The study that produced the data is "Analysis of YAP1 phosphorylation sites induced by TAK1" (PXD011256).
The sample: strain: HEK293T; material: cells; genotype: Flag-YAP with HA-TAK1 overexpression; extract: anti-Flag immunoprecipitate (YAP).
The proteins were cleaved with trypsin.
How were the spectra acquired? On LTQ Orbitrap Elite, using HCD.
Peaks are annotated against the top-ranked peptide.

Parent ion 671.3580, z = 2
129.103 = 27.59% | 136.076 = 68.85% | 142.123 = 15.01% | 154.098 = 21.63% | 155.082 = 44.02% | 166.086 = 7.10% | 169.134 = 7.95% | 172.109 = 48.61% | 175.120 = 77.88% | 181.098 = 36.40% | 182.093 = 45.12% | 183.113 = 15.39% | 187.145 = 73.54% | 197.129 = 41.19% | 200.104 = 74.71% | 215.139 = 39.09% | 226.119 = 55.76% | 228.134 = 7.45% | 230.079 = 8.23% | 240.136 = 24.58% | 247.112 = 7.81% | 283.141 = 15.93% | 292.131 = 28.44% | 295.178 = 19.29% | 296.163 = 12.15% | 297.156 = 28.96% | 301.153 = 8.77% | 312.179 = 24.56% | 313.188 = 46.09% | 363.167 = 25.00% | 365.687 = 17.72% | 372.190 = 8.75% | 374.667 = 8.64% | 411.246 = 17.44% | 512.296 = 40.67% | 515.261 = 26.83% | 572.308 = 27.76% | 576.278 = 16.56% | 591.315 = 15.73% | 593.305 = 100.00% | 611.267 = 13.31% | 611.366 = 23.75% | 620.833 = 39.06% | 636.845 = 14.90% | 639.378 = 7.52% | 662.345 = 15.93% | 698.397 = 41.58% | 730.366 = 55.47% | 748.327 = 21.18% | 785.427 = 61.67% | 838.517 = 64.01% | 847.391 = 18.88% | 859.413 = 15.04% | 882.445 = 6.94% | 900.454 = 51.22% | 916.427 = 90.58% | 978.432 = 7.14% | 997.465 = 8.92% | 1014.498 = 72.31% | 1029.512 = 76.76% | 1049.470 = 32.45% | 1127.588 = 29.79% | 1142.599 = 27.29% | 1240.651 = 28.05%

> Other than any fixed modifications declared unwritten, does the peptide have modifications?
Modifications to report: none.

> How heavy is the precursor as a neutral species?
1340.701 Da, obtained as 2 × (m/z − 1.00728).

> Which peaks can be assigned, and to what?
175.120 [y1 +R]; 312.179 [y2 +H]; 411.246 [y3 +V]; 512.296 [y4 +T]; 611.366 [y5 +V]; 698.397 [y6 +S]; 785.427 [y7 +S]; 900.454 [y8 +D]; 1014.498 [y9 +N]; 1127.588 [y10 +L]; 215.139 [b2 +LT]; 882.445 [y8-H2O]; 997.465 [y9-NH3]; 197.129 [b2-H2O]; 187.145 [a2]

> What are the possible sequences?
LTLNDSSVTVHR (90%)
Probable co-eluting peptide: QAILGEHPSSFR (2+, m/z 671.35): 200.104 [b2]; 313.188 [b3]; 593.305 [y5]; 730.366 [y6]; 859.413 [y7]; 916.427 [y8]; 1029.512 [y9]; 1142.599 [y10]